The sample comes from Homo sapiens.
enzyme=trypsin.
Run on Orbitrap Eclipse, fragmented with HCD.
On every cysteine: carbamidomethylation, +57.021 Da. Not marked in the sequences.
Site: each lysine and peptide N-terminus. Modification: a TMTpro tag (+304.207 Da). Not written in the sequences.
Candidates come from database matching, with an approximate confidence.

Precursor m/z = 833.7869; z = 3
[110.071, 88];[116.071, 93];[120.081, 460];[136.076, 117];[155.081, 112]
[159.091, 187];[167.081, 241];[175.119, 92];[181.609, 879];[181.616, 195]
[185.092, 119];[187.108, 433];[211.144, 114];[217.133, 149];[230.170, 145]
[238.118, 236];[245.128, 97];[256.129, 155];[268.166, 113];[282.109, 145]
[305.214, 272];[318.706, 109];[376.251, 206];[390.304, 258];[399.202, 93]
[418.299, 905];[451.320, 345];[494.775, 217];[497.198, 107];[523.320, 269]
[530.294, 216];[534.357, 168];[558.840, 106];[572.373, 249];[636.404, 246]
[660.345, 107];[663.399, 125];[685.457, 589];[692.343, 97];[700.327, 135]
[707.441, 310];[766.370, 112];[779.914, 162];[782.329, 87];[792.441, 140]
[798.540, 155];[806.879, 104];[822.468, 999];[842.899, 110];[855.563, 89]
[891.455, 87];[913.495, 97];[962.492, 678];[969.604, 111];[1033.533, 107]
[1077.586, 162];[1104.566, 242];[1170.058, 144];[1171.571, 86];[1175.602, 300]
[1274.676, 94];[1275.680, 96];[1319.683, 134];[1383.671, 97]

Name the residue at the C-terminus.
K, that is, lysine.

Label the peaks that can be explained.
- 451.32: y1
- 1383.67: y9
- 692.34: y9^2
- 418.30: b1
- 572.37: b3
- 685.46: b4
- 798.54: b5
- 855.56: b6
- 969.60: b7
- 534.36: y2-CH4SO
- 663.40: y3-CH4SO
- 792.44: y4-CH4SO
- 1319.68: y9-CH4SO
- 660.35: y9-CH4SO^2
- 842.90: y12-NH3^2
- 390.30: a1
- 268.17: int. PGL
- 399.20: int. FPGP
- 120.08: Imm-F
- 305.21: intact tag

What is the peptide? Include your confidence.
LPGLLGNFPGPFEEEM[Oxidation]K, 98%

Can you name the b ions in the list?
b1, b3, b4, b5, b6 and b7.

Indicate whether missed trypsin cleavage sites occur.
No missed cleavages.

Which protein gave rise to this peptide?
Acid ceramidase (ASAH1, Q13510), residues 101 to 117.